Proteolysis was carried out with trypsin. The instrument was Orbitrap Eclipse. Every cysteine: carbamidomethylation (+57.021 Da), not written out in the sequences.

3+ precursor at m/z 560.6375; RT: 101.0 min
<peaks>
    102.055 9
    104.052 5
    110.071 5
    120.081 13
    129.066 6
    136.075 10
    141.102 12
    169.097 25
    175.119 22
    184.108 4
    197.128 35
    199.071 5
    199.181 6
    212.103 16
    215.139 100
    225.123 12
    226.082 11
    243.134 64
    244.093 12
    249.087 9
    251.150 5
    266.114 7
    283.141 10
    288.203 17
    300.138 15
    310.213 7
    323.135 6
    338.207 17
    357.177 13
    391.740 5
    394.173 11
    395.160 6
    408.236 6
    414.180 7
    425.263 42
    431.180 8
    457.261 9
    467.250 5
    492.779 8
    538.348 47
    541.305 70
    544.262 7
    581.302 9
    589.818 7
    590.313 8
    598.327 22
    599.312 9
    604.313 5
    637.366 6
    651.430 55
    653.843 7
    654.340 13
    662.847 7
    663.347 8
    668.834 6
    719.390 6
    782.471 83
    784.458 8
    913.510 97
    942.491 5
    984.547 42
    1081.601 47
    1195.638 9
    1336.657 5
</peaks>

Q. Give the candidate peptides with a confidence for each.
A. ELLENPAMMLLHLR, probability 99%

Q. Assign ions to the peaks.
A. a2 at 215.139, y7 at 913.510, y6 at 782.471, y9(2+) at 541.305, b2 at 243.134, y5 at 651.430, y9 at 1081.601, y4 at 538.348, y8 at 984.547, y3 at 425.263, internal PA at 169.097, y10(2+) at 598.327, y1 at 175.119, y2 at 288.203, b3-H2O at 338.207, internal NP at 212.103, internal PAM at 300.138, internal LEN at 357.177, y11-NH3(2+) at 654.340, internal PA-CO at 141.102, internal EN at 244.093, b2-H2O at 225.123, internal EN-H2O at 226.082, internal NPA at 283.141, y7(2+) at 457.261, a1 at 102.055, y10 at 1195.638, y8(2+) at 492.779, y11(2+) M+1 at 663.347, internal PAMM at 431.180, y11(2+) at 662.847, y10-NH3(2+) at 589.818, y11-H2O(2+) at 653.843, internal PAMML at 544.262, internal NPAM at 414.180, y12(2+) at 719.390, y3-NH3 at 408.236, y6(2+) at 391.740, imm. M at 104.052, imm. H at 110.071, b4-H2O at 467.250, internal LH at 251.150, internal NP-CO at 184.108

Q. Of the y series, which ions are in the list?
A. y1, y2, y3, y4, y5, y6, y7, y8, y9, y10, y11 and y12.

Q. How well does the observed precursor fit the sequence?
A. Theoretical m/z 560.6372; mass error +0.5 ppm.

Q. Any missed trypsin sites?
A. Missed sites: 0.